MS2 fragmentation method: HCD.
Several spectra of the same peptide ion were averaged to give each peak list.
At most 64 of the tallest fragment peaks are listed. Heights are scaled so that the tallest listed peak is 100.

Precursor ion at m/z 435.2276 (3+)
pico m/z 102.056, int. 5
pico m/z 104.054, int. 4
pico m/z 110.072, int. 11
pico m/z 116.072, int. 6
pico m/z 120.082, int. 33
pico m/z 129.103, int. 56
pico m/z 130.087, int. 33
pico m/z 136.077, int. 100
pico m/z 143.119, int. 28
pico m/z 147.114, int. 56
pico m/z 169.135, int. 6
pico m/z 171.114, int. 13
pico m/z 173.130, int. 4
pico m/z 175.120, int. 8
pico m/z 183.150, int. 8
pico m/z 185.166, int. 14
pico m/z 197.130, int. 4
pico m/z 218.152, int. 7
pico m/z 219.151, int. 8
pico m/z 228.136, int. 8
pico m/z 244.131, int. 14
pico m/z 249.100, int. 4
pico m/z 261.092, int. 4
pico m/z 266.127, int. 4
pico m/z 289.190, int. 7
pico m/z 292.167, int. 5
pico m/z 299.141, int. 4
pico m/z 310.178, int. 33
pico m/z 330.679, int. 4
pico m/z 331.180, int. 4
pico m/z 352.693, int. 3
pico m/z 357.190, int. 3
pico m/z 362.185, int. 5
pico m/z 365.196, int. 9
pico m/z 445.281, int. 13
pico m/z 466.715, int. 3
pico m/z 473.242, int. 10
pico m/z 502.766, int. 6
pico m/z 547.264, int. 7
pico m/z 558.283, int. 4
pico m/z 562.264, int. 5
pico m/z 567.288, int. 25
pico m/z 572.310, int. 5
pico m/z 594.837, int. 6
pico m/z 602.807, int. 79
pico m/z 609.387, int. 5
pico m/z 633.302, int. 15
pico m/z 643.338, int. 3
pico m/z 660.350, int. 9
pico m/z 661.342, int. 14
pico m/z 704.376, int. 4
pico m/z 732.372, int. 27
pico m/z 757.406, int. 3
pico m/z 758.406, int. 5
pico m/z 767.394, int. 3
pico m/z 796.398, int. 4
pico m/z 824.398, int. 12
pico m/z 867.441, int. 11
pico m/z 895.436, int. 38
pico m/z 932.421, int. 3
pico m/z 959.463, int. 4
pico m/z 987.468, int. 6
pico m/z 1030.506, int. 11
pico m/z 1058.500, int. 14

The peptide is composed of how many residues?
The peptide is 10 residues long.

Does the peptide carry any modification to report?
None to report.

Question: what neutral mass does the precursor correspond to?
The neutral mass is 1302.661 Da, from (m/z − 1.00728) × 3.

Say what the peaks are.
102.056: E immonium | 120.082: F immonium | 129.103: y1-H2O | 130.087: y1-NH3 | 136.077: Y immonium | 143.119: a2 | 147.114: y1 | 171.114: b2 | 292.167: y2-H2O | 310.178: y2 | 357.190: int(AER) | 473.242: y3 | 502.766: y7^2 | 558.283: y8-H2O^2 | 562.264: int(ERFE) | 567.288: y8^2 | 572.310: y4 | 602.807: y9^2 | 704.376: a6 | 732.372: b6

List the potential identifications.
VAERFEVYYK
Certainty: 0.99

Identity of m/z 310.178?
The signal at m/z 310.178 is annotated y2: the last 2 residues (YK), charge 1+.

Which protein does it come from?
Elongation factor P--(R)-beta-lysine ligase (epmA, P0A8N7), residues 232 to 241.

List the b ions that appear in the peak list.
b2 and b6.

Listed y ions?
y1, y2, y3, y4, y7, y8 and y9.